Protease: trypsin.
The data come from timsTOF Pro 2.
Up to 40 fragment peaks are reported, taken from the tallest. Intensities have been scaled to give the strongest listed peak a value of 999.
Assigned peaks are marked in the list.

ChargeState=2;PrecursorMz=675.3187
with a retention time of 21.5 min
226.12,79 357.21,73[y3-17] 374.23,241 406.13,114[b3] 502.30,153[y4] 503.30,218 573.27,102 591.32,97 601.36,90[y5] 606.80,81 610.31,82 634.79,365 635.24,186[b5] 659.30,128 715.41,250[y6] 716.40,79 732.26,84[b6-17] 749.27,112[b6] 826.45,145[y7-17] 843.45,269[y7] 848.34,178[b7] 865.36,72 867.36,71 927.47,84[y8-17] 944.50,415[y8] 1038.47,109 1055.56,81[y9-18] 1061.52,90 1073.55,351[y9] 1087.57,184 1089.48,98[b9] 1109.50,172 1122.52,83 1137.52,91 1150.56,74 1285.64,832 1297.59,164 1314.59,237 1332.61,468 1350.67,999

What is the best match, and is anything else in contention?
1. M(ox)EETQNVQLNK [99%]

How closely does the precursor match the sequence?
The mass error is -4.8 ppm, as the calculated m/z is 675.3219.

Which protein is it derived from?
Vacuolar protein sorting-associated protein 37B (VPS37B, Q9H9H4), residues 35 to 45.